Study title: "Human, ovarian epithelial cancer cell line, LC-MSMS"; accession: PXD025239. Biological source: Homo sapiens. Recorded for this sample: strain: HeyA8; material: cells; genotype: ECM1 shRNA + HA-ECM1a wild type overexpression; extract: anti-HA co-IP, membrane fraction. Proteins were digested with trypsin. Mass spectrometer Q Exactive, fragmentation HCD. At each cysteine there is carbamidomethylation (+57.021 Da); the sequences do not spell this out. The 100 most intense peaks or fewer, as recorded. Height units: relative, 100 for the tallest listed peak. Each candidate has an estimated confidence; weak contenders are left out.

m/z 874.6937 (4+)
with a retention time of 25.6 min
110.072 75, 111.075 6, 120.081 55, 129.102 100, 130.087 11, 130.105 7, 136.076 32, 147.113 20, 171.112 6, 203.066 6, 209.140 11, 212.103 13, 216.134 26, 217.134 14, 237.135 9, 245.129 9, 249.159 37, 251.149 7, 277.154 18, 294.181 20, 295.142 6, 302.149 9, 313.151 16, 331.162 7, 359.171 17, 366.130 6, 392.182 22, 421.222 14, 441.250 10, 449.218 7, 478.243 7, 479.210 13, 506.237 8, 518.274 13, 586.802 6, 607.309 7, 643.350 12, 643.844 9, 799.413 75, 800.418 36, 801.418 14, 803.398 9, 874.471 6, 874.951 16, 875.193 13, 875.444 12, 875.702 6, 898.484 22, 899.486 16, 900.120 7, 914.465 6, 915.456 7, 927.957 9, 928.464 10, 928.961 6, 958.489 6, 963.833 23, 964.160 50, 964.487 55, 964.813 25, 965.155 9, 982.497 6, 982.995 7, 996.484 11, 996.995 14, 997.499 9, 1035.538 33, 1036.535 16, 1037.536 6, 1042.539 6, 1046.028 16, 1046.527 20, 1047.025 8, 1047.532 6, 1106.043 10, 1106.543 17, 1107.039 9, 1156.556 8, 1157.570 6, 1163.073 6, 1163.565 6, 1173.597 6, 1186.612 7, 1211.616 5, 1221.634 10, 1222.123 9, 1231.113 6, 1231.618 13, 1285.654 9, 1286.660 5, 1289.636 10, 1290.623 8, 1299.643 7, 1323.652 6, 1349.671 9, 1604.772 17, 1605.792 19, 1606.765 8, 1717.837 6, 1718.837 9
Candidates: unassigned
Observed mass: 3494.746 Da